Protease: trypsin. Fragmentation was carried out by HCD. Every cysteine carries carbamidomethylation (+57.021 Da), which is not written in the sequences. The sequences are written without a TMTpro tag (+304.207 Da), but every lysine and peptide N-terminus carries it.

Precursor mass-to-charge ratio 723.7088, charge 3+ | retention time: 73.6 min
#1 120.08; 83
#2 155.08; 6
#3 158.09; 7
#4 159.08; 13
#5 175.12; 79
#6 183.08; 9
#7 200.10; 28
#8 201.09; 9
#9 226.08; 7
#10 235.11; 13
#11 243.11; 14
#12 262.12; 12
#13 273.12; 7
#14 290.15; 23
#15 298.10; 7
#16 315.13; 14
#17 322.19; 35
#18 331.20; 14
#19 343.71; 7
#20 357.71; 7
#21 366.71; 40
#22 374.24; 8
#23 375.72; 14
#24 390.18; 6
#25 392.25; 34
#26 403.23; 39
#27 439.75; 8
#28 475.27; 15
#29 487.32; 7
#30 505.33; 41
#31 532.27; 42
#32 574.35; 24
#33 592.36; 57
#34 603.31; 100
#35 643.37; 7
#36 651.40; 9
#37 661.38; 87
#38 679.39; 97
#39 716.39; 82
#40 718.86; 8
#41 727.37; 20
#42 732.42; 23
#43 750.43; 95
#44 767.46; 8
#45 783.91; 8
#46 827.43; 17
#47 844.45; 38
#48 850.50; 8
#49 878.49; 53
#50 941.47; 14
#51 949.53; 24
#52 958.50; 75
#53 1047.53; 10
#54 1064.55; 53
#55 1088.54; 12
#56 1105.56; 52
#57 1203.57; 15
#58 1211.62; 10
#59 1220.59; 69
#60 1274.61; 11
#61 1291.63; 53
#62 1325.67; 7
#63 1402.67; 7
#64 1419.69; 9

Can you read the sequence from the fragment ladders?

Precursor m/z 723.7088, charge 3+, neutral mass 2168.105 Da.

From the C-terminus, the y series, with water plus one proton (19.018) as its origin:
y1 175.12: +156.10 = R
y2 290.15: +115.03 = D
y3 403.23: +113.08 = L/I
y4 532.27: +129.04 = E
y5 603.31: +71.04 = A
y6 716.39: +113.08 = L/I
y7 844.45: +128.06 = Q
y8 958.50: +114.05 = N
y9 1105.56: +147.06 = F
y10 1220.59: +115.03 = D
y11 1291.63: +71.04 = A
y12 1419.69: +128.06 = Q
Gap from the last y ion to MH+: 749.42 = a stretch of undetermined residues

b series read N-terminus first; origin at a proton (1.007):
b1 392.25: +391.24 = S with the terminal +304.21
b2 505.33: +113.08 = L/I
b3 592.36: +87.03 = S
b4 679.39: +87.03 = S
b5 750.43: +71.04 = A
b6 878.49: +128.06 = Q
b7 949.53: +71.04 = A
b8 1064.55: +115.02 = D
b9 1211.62: +147.07 = F
b10 1325.67: +114.05 = N

SLSSAQADFNQLAELDR matches; calculated mass 2168.103 Da. Note that the steps do not separate L from I.

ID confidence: secure, 99%
Peak assignments: 175.12 y1 | 290.15 y2 | 403.23 y3 | 532.27 y4 | 603.31 y5 | 716.39 y6 | 844.45 y7 | 958.50 y8 | 1105.56 y9 | 1220.59 y10 | 1291.63 y11 | 1419.69 y12 | 392.25 b1 | 505.33 b2 | 592.36 b3 | 679.39 b4 | 750.43 b5 | 878.49 b6 | 949.53 b7 | 1064.55 b8 | 1211.62 b9 | 1325.67 b10 | 158.09 y1-NH3 | 273.12 y2-NH3 | 827.43 y7-NH3 | 941.47 y8-NH3 | 1088.54 y9-NH3 | 1203.57 y10-NH3 | 1274.61 y11-NH3 | 1402.67 y12-NH3 | 487.32 b2-H2O | 574.35 b3-H2O | 661.38 b4-H2O | 732.42 b5-H2O | 1047.53 b8-NH3 | 651.40 a4 | 850.50 a6 | 159.08 SA internal | 183.08 AE-H2O internal | 200.10 AQ internal | 201.09 AE internal | 243.11 NQ internal | 262.12 FN internal | 315.13 QAD internal | 390.18 FNQ internal | 120.08 F immonium